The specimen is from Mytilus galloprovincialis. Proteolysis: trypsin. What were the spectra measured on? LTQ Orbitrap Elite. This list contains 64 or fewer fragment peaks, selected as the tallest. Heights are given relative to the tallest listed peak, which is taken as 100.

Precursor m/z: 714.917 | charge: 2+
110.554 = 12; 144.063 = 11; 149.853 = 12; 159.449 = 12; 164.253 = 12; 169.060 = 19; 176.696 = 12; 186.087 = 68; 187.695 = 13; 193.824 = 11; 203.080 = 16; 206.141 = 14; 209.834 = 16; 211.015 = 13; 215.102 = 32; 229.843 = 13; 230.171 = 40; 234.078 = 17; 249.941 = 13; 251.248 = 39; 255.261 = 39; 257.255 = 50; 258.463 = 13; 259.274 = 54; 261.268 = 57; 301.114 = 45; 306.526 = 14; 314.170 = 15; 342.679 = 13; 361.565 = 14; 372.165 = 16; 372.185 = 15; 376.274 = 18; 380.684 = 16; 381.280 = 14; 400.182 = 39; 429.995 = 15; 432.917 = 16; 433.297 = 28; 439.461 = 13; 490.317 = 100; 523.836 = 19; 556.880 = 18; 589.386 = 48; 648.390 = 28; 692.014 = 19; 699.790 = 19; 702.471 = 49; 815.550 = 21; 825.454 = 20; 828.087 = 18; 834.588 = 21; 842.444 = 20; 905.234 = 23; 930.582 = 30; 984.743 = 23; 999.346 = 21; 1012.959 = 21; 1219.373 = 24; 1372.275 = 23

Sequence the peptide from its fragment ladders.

Precursor m/z 714.917, charge 2+, neutral mass 1427.819 Da.

Series: y; read from: C-terminus; start: water plus a proton (19.018):
y1 376.274: +357.256 = K(+229.16)
y2 433.297: +57.023 = G
y3 490.317: +57.020 = G
y4 589.386: +99.069 = V
y5 702.471: +113.085 = L/I
y6 815.550: +113.079 = L/I
y7 930.582: +115.032 = D
The whole peptide (MH+) lies 498.24 above the last y ion, matching a gap, left open

For the b series, read from the N-terminus and start from a proton (1.007):
b2 186.087: +185.080 = a gap that fits A + N, or G + Q (order open)
b3 301.114: +115.027 = D
b4 400.182: +99.068 = V

From b 400.182, y 930.582 and the neutral mass: 99.07 = V

Together the steps give [185.080 Da]DVVDLLVGGK[TMT6plex], with each open stretch written as its mass. L stands for leucine or isoleucine, which have the same mass.

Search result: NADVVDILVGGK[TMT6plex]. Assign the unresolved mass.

NA accounts for the 185.080 gap (calc. 185.080).
The peptide's calculated mass is 1427.819 Da.

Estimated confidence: 99%
Peak labels:
* 376.274 = y1
* 433.297 = y2
* 490.317 = y3
* 589.386 = y4
* 702.471 = y5
* 815.550 = y6
* 930.582 = y7
* 186.087 = b2
* 301.114 = b3
* 400.182 = b4
* 169.060 = b2-NH3
* 372.185 = a4
* 314.170 = internal-DVV
* 230.171 = cleaved tag